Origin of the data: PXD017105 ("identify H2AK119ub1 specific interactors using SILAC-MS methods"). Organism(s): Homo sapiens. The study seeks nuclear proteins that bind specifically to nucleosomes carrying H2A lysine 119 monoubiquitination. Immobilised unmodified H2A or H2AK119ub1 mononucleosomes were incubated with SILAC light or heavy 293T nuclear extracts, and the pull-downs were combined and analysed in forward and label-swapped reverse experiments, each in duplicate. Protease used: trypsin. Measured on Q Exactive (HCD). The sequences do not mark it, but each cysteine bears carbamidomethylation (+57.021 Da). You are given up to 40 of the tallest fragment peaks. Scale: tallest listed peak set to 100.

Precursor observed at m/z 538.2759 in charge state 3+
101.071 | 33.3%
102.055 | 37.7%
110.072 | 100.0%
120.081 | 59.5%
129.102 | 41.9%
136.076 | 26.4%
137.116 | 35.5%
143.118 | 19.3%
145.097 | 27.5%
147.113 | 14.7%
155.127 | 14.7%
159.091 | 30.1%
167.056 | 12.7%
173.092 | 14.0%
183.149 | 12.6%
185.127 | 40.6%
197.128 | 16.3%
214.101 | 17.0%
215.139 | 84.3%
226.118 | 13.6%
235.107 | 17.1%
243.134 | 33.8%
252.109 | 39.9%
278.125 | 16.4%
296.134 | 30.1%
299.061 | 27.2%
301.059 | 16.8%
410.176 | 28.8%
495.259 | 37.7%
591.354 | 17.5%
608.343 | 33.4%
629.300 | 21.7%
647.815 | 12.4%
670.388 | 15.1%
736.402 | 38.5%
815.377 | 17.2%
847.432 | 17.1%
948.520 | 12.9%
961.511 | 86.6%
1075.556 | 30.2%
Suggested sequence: LESAHNPQQIYFR(+10)
Confidence in the match: very high, 99%
Other possibilities: n/a
Mods: a heavy SILAC label on R13; Formula: C66[13C]6H107N17[15N]4O21; Theoretical neutral mass: 1611.8033 Da; Bonds covered: 7 of 12; Source protein: Cytosolic carboxypeptidase 1 (AGTPBP1, Q9UPW5); Location: 862-874; Residues whose order the peaks leave open: L1-E2, S3-H5, P7-Q8, Y11-F12
Assigned peaks:
- Imm-Q, 101.071
- Imm-E, 102.055
- Imm-H, 110.072
- Imm-F, 120.081
- Imm-Y, 136.076
- y1, 185.127
- a2, 215.139
- internal-PQ, 226.118
- b2, 243.134
- internal-HN, 252.109
- internal-SAH-H2O, 278.125
- internal-SAH, 296.134
- internal-SAHN, 410.176
- y3, 495.259
- y4, 608.343
- y5, 736.402
- y6-NH3, 847.432
- y7, 961.511
- y8, 1075.556